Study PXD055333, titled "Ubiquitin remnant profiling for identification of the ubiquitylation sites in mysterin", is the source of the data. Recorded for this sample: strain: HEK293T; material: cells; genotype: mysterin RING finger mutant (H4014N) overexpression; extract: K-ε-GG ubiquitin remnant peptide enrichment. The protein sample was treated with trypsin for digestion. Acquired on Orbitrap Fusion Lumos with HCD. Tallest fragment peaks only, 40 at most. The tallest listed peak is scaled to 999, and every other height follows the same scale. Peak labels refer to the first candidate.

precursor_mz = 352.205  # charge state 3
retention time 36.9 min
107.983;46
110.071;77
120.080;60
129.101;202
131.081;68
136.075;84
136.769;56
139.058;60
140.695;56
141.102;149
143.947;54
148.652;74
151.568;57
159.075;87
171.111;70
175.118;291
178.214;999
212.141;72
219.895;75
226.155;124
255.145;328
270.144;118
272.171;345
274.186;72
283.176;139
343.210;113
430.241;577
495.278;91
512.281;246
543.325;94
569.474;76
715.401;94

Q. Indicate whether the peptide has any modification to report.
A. Yes, namely a diglycine remnant of ubiquitin on K1.

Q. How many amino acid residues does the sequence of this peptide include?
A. Its length is 9 residues.

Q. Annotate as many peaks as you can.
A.
y1 175.118
y2 272.171
y3 343.210
y4 430.241
y5 543.325
y7 715.401
b4 512.281
y2-NH3 255.145
SA-CO internal 131.081
SA internal 159.075
PTA internal 270.144

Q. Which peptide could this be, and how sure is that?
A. K(gg)PTALSAPR
Est. probability: 0.99

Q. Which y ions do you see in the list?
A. y1, y2, y3, y4, y5 and y7.

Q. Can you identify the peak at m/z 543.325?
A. The peak at m/z 543.325 is the ion y5, which here means the last 5 residues (LSAPR), charge 1+.

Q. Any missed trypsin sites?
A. None present.

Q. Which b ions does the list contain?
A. b4.